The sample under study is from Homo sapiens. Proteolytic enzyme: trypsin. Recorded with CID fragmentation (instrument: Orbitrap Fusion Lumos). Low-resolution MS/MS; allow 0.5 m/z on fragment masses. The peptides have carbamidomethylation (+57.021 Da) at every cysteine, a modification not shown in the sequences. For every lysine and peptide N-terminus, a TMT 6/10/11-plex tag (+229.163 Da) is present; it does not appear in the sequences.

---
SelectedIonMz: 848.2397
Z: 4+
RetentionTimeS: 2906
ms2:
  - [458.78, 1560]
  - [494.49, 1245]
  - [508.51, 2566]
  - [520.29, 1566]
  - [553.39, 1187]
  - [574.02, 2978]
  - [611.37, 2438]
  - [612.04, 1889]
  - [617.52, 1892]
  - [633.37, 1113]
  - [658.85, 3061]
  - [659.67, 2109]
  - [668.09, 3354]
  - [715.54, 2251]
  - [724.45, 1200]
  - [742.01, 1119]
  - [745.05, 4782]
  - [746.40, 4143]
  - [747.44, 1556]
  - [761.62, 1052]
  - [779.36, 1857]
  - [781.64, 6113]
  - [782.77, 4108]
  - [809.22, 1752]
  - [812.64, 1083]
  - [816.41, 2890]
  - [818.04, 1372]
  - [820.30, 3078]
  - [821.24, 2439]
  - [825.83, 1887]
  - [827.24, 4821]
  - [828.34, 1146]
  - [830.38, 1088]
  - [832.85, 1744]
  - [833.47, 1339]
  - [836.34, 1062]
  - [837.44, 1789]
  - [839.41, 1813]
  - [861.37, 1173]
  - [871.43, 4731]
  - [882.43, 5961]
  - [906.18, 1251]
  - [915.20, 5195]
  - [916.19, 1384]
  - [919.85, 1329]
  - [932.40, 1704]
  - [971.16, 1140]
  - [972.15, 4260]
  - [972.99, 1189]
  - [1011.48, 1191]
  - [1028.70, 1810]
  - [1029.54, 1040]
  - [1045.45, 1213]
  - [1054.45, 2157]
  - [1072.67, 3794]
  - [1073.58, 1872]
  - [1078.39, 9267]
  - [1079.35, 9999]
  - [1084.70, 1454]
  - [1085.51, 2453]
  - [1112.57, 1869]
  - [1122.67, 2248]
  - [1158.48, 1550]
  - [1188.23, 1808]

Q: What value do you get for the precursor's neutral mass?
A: 3388.930 Da; that is (m/z − 1.00728) times 4.

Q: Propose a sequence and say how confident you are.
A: EKVTVMSTINPTKDLLADLIGCQR
Confidence: 99%

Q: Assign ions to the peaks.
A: y4 520.29, y5 633.37, y6 746.40, y7 861.37, y8 932.40, y9 1045.45, y10 1158.48, y14(2+) 915.20, y15(2+) 972.15, y16(2+) 1028.70, y17(2+) 1079.35, y18(2+) 1122.67, y19(2+) 1188.23, b4(2+) 458.78, b5(2+) 508.51, b6(2+) 574.02, b7(2+) 617.52, b8(2+) 668.09, b9(2+) 724.45, b10(2+) 781.64, b14(3+) 745.05, b16(3+) 820.30, b18(3+) 882.43, b23(3+) 1072.67, y6 isotope 747.44

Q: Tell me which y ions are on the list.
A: y4, y5, y6, y7, y8, y9, y10, y14, y15, y16, y17, y18 and y19.

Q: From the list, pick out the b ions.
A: b4, b5, b6, b7, b8, b9, b10, b14, b16, b18 and b23.

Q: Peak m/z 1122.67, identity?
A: That peak, m/z 1122.67, is y18(2+): the last 18 residues (STINPTKDLLADLIGCQR), charge 2+.